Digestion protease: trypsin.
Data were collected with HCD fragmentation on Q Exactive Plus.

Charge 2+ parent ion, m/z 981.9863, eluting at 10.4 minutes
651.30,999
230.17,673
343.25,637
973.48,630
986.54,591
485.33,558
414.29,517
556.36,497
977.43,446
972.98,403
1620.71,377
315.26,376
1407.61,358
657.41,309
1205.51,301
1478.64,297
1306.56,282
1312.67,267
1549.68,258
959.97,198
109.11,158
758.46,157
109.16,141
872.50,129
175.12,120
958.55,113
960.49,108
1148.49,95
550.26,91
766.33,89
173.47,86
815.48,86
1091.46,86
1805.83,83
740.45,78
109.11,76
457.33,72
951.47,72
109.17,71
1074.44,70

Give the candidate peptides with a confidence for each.
[TMT6plex]-IAAATTGGNPNDTSNSSR
Certainty: high, 99%
Lower-ranked matches: none in contention

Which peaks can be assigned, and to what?
y1 = 175.12; whole tag = 230.17; a1 = 315.26; b1 = 343.25; b2 = 414.29; a3 = 457.33; b3 = 485.33; y5 = 550.26; b4 = 556.36; y6 = 651.30; b5 = 657.41; b6-H2O = 740.45; b6 = 758.46; y7 = 766.33; b7 = 815.48; b8 = 872.50; a9 = 958.55; prec-H2O(2+) = 972.98; prec-NH3(2+) = 973.48; y9 = 977.43; b9 = 986.54; y10-NH3 = 1074.44; y10 = 1091.46; y11 = 1148.49; y12 = 1205.51; y13 = 1306.56; b12 = 1312.67; y14 = 1407.61; y15 = 1478.64; y16 = 1549.68; y17 = 1620.71

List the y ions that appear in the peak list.
y1, y5, y6, y7, y9, y10, y11, y12, y13, y14, y15, y16 and y17.

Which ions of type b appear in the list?
b1, b2, b3, b4, b5, b6, b7, b8, b9 and b12.

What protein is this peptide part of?
3-hydroxybutyryl-CoA dehydrogenase-like protein (CTHT_0029120, G0S824, Chaetomium thermophilum), residues 153 to 170.

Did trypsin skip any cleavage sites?
It has none.